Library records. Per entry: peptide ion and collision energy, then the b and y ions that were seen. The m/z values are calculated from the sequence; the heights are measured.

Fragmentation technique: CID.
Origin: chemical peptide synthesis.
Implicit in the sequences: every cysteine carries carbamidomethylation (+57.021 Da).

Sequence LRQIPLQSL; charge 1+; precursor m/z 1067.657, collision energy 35
BEGIN PEAKS
347.193, int 10 y(3)+
398.251, int 40 b(3)+
511.335, int 70 b(4)+
557.329, int 290 y(5)+
608.388, int 10 b(5)+
670.413, int 20 y(6)+
721.472, int 60 b(6)+
849.531, int 80 b(7)+
936.562, int 170 b(8)+
954.573, int 999 y(8)+
END PEAKS

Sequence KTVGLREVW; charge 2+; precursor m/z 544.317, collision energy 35
BEGIN PEAKS
205.097, int 160 y(1)+
230.150, int 70 b(2)+
304.166, int 50 y(2)+
329.218, int 20 b(3)+
386.240, int 40 b(4)+
392.737, int 70 b(7)++
429.745, int 30 y(7)++
433.208, int 270 y(3)+
442.272, int 919 b(8)++
480.269, int 10 y(8)++
499.324, int 50 b(5)+
589.309, int 90 y(4)+
655.425, int 70 b(6)+
702.393, int 50 y(5)+
759.415, int 460 y(6)+
784.468, int 90 b(7)+
858.483, int 709 y(7)+
883.536, int 210 b(8)+
959.531, int 999 y(8)+
END PEAKS

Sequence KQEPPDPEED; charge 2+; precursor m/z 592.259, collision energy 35
BEGIN PEAKS
257.161, int 40 b(2)+
263.087, int 60 y(2)+
386.203, int 559 b(3)+
392.130, int 20 y(3)+
396.698, int 20 b(7)++
461.219, int 90 b(8)++
483.256, int 200 b(4)+
489.183, int 609 y(4)+
525.741, int 659 b(9)++
580.309, int 340 b(5)+
604.210, int 40 y(5)+
695.336, int 749 b(6)+
701.262, int 60 y(6)+
792.389, int 40 b(7)+
798.315, int 999 y(7)+
921.431, int 350 b(8)+
927.358, int 60 y(8)+
1050.474, int 120 b(9)+
1055.416, int 20 y(9)+
END PEAKS

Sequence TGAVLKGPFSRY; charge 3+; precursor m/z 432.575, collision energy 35
BEGIN PEAKS
159.076, int 150 b(2)+
182.081, int 70 y(1)+
213.111, int 10 y(3)++
230.114, int 160 b(3)+
329.182, int 100 b(4)+
335.171, int 30 y(5)++
338.182, int 20 y(2)+
363.682, int 50 y(6)++
425.214, int 20 y(3)+
442.266, int 20 b(5)+
484.272, int 569 y(8)++
533.806, int 659 y(9)++
557.822, int 140 b(11)++
569.324, int 999 y(10)++
570.361, int 829 b(6)+
572.283, int 30 y(4)+
597.835, int 410 y(11)++
669.336, int 20 y(5)+
726.357, int 110 y(6)+
END PEAKS

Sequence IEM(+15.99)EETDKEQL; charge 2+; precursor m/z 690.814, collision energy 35
BEGIN PEAKS
243.134, int 40 b(2)+
260.160, int 40 y(2)+
389.203, int 10 y(3)+
390.169, int 20 b(3)+
431.711, int 20 y(7)++
517.298, int 60 y(4)+
519.212, int 60 b(4)+
561.237, int 170 b(9)++
569.750, int 330 y(9)++
625.266, int 999 b(10)++
632.325, int 90 y(5)+
634.272, int 100 y(10)++
648.255, int 100 b(5)+
733.373, int 90 y(6)+
749.302, int 40 b(6)+
862.415, int 60 y(7)+
864.329, int 70 b(7)+
991.458, int 50 y(8)+
992.424, int 70 b(8)+
1121.467, int 180 b(9)+
1138.493, int 70 y(9)+
1249.525, int 20 b(10)+
END PEAKS

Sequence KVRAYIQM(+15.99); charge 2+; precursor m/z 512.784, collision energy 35
BEGIN PEAKS
166.053, int 275 y(1)+
228.171, int 29 b(2)+
294.112, int 217 y(2)+
309.690, int 29 b(5)++
366.232, int 159 b(6)++
384.272, int 203 b(3)+
399.202, int 29 y(6)++
407.196, int 290 y(3)+
430.261, int 796 b(7)++
448.737, int 72 y(7)++
455.309, int 101 b(4)+
570.259, int 43 y(4)+
618.372, int 304 b(5)+
641.296, int 87 y(5)+
731.456, int 999 b(6)+
797.397, int 203 y(6)+
859.515, int 927 b(7)+
896.466, int 246 y(7)+
END PEAKS

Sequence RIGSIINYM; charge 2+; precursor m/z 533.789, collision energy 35
BEGIN PEAKS
270.192, int 20 b(2)+
313.122, int 270 y(2)+
320.711, int 10 b(6)++
377.732, int 100 b(7)++
414.246, int 20 b(4)+
427.165, int 200 y(3)+
459.264, int 999 b(8)++
527.330, int 150 b(5)+
540.249, int 20 y(4)+
640.414, int 410 b(6)+
653.333, int 20 y(5)+
754.457, int 509 b(7)+
797.386, int 10 y(7)+
917.520, int 360 b(8)+
END PEAKS

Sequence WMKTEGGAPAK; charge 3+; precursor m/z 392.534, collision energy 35
BEGIN PEAKS
147.113, int 42 y(1)+
250.645, int 83 y(6)++
315.203, int 291 y(3)+
318.127, int 42 b(2)+
338.660, int 83 b(5)++
365.690, int 166 y(8)++
386.240, int 125 y(4)+
429.738, int 458 y(9)++
431.200, int 42 b(8)++
443.261, int 83 y(5)+
495.258, int 999 y(10)++
500.283, int 250 y(6)+
515.245, int 83 b(10)++
629.325, int 42 y(7)+
730.373, int 83 y(8)+
END PEAKS

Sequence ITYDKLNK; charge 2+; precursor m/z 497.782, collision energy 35
BEGIN PEAKS
147.113, int 10 y(1)+
215.139, int 300 b(2)+
261.156, int 60 y(2)+
374.240, int 80 y(3)+
390.716, int 450 y(6)++
424.729, int 20 b(7)++
441.240, int 759 y(7)++
502.335, int 30 y(4)+
617.362, int 180 y(5)+
621.324, int 30 b(5)+
734.408, int 70 b(6)+
780.425, int 999 y(6)+
848.451, int 100 b(7)+
881.473, int 240 y(7)+
END PEAKS

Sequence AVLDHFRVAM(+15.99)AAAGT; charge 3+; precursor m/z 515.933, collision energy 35
BEGIN PEAKS
171.113, int 105 b(2)+
399.224, int 53 b(4)+
469.764, int 53 b(8)++
536.283, int 53 b(5)+
578.800, int 53 b(10)++
614.319, int 315 b(11)++
649.837, int 579 b(12)++
685.356, int 894 b(13)++
713.867, int 999 b(14)++
END PEAKS

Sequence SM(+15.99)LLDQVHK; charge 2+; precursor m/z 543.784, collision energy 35
BEGIN PEAKS
235.075, int 190 b(2)+
284.172, int 120 y(2)+
348.159, int 200 b(3)+
383.240, int 40 y(3)+
426.751, int 80 y(7)++
461.243, int 60 b(4)+
470.731, int 30 b(8)++
500.268, int 60 y(8)++
511.299, int 999 y(4)+
576.270, int 70 b(5)+
626.326, int 320 y(5)+
704.328, int 10 b(6)+
739.410, int 320 y(6)+
803.397, int 50 b(7)+
852.494, int 390 y(7)+
940.456, int 150 b(8)+
END PEAKS

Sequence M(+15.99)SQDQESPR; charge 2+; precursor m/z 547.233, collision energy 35
BEGIN PEAKS
175.119, int 83 y(1)+
235.075, int 194 b(2)+
272.172, int 999 y(2)+
359.204, int 999 y(3)+
363.133, int 305 b(3)+
430.199, int 139 y(7)++
478.160, int 500 b(4)+
488.246, int 527 y(4)+
606.219, int 250 b(5)+
616.305, int 555 y(5)+
731.332, int 721 y(6)+
735.261, int 527 b(6)+
822.293, int 333 b(7)+
859.390, int 500 y(7)+
919.346, int 55 b(8)+
946.422, int 83 y(8)+
END PEAKS